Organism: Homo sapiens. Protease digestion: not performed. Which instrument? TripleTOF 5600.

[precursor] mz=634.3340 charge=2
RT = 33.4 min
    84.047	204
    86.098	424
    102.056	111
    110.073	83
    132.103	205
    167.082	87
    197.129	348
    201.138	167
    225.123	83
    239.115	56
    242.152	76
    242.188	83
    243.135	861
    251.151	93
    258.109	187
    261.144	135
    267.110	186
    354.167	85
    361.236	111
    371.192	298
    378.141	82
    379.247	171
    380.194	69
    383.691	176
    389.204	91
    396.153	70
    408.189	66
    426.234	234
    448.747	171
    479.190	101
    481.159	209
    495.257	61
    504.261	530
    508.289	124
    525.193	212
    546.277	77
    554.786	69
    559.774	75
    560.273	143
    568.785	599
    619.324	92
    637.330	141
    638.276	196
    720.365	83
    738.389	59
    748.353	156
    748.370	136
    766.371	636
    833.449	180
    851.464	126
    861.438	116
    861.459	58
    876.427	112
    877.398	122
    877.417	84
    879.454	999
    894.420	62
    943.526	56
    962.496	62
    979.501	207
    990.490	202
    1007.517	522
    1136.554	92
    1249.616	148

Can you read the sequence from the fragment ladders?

The 2+ precursor at m/z 634.3340 corresponds to a neutral mass of 1266.653 Da.

The y-ion series, read from the C-terminus, with a start of 19.018 (water plus a proton):
y1 132.103: +113.085 = L/I
y2 261.144: +129.041 = E
y3 389.204: +128.060 = Q
Final y -> MH+: 878.46 = a gap of unknown composition

b-ion ladder, read starting at the N-terminus, from a single proton (1.007):
b2 242.188: +241.181 = a gap that may be K + L/I (this step gives no order)
b3 379.247: +137.059 = H
b4 508.289: +129.042 = E
b5 637.330: +129.041 = E
b6 766.371: +129.041 = E
b7 879.454: +113.083 = L/I
b8 1007.517: +128.063 = Q
b9 1136.554: +129.037 = E
Whole peptide (MH+, less water) minus the last b ion: 113.10 = L/I

Putting the steps together: [241.181]HEEELQEL. This is not a full sequence. Read L as L or I.

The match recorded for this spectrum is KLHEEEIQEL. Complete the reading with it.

KL accounts for the 241.181 gap (calc. 241.179).
Whole peptide: calculated 1266.646 Da, measured 1266.653.

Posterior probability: 99%
Assigned peaks:
86.10: imm(L/I)
102.06: imm(E)
110.07: imm(H)
132.10: y1+
239.12: int(HE-CO)
242.15: int(IQ)
242.19: b2+
243.14: y2-H2O+
251.15: int(LH)
258.11: int(QE)
261.14: y2+
267.11: int(HE)
361.24: b3-H2O+
371.19: y3-H2O+
378.14: int(HEE-H2O)
379.25: b3+
380.19: int(LHE)
383.69: b6++
389.20: y3+
396.15: int(HEE)
495.26: b8-H2O++
504.26: b8++
508.29: b4+
525.19: int(HEEE)
559.77: b9-H2O++
560.27: b9-NH3++
568.79: b9++
619.32: b5-H2O+
637.33: b5+
748.37: b6-H2O+
766.37: b6+
851.46: a7+
861.44: b7-H2O+
879.45: b7+
990.49: b8-NH3+
1007.52: b8+
1136.55: b9+